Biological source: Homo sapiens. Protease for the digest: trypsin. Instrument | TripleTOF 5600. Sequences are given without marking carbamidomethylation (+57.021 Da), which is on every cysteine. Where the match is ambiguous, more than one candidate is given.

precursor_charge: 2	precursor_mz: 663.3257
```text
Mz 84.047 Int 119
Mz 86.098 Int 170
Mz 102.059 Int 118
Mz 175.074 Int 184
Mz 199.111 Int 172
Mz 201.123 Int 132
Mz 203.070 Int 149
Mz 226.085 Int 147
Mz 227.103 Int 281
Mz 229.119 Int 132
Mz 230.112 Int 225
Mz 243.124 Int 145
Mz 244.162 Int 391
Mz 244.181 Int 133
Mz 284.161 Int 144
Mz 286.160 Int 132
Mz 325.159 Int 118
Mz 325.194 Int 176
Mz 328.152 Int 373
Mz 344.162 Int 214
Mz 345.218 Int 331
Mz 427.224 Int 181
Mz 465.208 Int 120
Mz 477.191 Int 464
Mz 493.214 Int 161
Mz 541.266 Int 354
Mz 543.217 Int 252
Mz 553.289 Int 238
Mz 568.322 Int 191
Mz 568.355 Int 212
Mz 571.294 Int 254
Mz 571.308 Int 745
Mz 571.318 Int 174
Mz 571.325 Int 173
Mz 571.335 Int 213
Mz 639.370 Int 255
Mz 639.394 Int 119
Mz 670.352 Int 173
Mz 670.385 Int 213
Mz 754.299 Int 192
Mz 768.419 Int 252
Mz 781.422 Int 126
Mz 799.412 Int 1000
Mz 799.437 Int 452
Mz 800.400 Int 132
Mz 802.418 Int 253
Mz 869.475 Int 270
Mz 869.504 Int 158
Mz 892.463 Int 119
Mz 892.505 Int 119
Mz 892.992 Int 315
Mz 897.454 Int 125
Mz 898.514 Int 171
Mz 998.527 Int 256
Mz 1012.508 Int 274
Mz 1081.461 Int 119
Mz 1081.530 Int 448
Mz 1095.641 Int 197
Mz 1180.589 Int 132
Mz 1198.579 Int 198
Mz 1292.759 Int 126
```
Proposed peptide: TPDGREVNFYK
Confidence: strong
Formula: C59H88N16O19
Protein: Cone cGMP-specific 3',5'-cyclic phosphodiesterase subunit alpha' (PDE6C, P51160)
Species: Homo sapiens
Precursor neutral mass: 1324.637 Da
Residues the ladder does not order: T1-P2, G4-R5, N8-K11
Ions assigned:
```text
Mz 84.047 Int 119 unassigned
Mz 86.098 Int 170 unassigned
Mz 102.059 Int 118 unassigned
Mz 175.074 Int 184 unassigned
Mz 199.111 Int 172 b2
Mz 201.123 Int 132 unassigned
Mz 203.070 Int 149 unassigned
Mz 226.085 Int 147 unassigned
Mz 227.103 Int 281 unassigned
Mz 229.119 Int 132 unassigned
Mz 230.112 Int 225 unassigned
Mz 243.124 Int 145 unassigned
Mz 244.162 Int 391 unassigned
Mz 244.181 Int 133 unassigned
Mz 284.161 Int 144 unassigned
Mz 286.160 Int 132 unassigned
Mz 325.159 Int 118 unassigned
Mz 325.194 Int 176 unassigned
Mz 328.152 Int 373 unassigned
Mz 344.162 Int 214 unassigned
Mz 345.218 Int 331 unassigned
Mz 427.224 Int 181 unassigned
Mz 465.208 Int 120 unassigned
Mz 477.191 Int 464 unassigned
Mz 493.214 Int 161 unassigned
Mz 541.266 Int 354 unassigned
Mz 543.217 Int 252 unassigned
Mz 553.289 Int 238 unassigned
Mz 568.322 Int 191 unassigned
Mz 568.355 Int 212 unassigned
Mz 571.294 Int 254 y4
Mz 571.308 Int 745 unassigned
Mz 571.318 Int 174 unassigned
Mz 571.325 Int 173 unassigned
Mz 571.335 Int 213 unassigned
Mz 639.370 Int 255 unassigned
Mz 639.394 Int 119 unassigned
Mz 670.352 Int 173 y5
Mz 670.385 Int 213 unassigned
Mz 754.299 Int 192 unassigned
Mz 768.419 Int 252 unassigned
Mz 781.422 Int 126 unassigned
Mz 799.412 Int 1000 y6
Mz 799.437 Int 452 unassigned
Mz 800.400 Int 132 unassigned
Mz 802.418 Int 253 unassigned
Mz 869.475 Int 270 unassigned
Mz 869.504 Int 158 unassigned
Mz 892.463 Int 119 unassigned
Mz 892.505 Int 119 unassigned
Mz 892.992 Int 315 unassigned
Mz 897.454 Int 125 unassigned
Mz 898.514 Int 171 unassigned
Mz 998.527 Int 256 unassigned
Mz 1012.508 Int 274 y8
Mz 1081.461 Int 119 unassigned
Mz 1081.530 Int 448 unassigned
Mz 1095.641 Int 197 unassigned
Mz 1180.589 Int 132 unassigned
Mz 1198.579 Int 198 unassigned
Mz 1292.759 Int 126 unassigned
```